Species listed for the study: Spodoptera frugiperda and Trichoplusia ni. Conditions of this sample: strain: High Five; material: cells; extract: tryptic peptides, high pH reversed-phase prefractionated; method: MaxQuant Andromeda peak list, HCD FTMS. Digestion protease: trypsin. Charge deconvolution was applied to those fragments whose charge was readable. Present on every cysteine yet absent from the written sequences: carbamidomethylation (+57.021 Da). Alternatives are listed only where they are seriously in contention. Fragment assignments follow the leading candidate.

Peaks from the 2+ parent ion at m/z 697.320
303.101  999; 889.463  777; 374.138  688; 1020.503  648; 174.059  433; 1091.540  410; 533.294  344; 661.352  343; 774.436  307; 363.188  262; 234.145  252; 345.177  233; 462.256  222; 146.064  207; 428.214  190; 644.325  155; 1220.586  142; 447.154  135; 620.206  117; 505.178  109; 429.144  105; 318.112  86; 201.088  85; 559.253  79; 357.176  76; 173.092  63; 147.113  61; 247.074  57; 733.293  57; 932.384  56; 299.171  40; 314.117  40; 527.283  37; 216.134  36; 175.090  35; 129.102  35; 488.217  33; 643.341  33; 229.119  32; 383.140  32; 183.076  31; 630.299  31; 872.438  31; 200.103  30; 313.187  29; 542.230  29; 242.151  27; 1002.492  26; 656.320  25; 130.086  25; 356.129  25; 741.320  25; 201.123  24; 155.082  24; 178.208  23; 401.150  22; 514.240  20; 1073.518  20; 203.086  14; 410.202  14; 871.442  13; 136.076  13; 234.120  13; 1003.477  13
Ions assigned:
* 147.113 = y1
* 234.145 = y2
* 363.188 = y3
* 462.256 = y4
* 533.294 = y5
* 661.352 = y6
* 774.436 = y7
* 889.463 = y8
* 1020.503 = y9
* 1091.540 = y10
* 1220.586 = y11
* 174.059 = b1
* 303.101 = b2
* 374.138 = b3
* 505.178 = b4
* 620.206 = b5
* 733.293 = b6
* 932.384 = b8
* 129.102 = y1-H2O
* 130.086 = y1-NH3
* 216.134 = y2-H2O
* 345.177 = y3-H2O
* 643.341 = y6-H2O
* 644.325 = y6-NH3
* 872.438 = y8-NH3
* 1002.492 = y9-H2O
* 1003.477 = y9-NH3
* 356.129 = b3-H2O
* 146.064 = a1
* 173.092 = internal EA-CO
* 175.090 = internal AM-CO
* 183.076 = internal EA-H2O
* 200.103 = internal QA
* 201.088 = internal EA
* 201.123 = internal DI-CO
* 203.086 = internal AM
* 229.119 = internal DI
* 242.151 = internal IQ
* 247.074 = internal MD
* 299.171 = internal QAV
* 313.187 = internal IQA
* 318.112 = internal AMD
* 357.176 = internal DIQ
* 428.214 = internal DIQA
* 447.154 = internal EAMD
* 488.217 = internal MDIQ
Peptide candidates:
1. [Acetyl]-MEAMDIQAVESK: 99%
Modified residues: acetylation on the N-terminus; Elemental formula: C57H96N14O22S2; Theoretical neutral mass: 1392.6265 Da; Explained intensity: 93%; Neutral mass: 1392.625 Da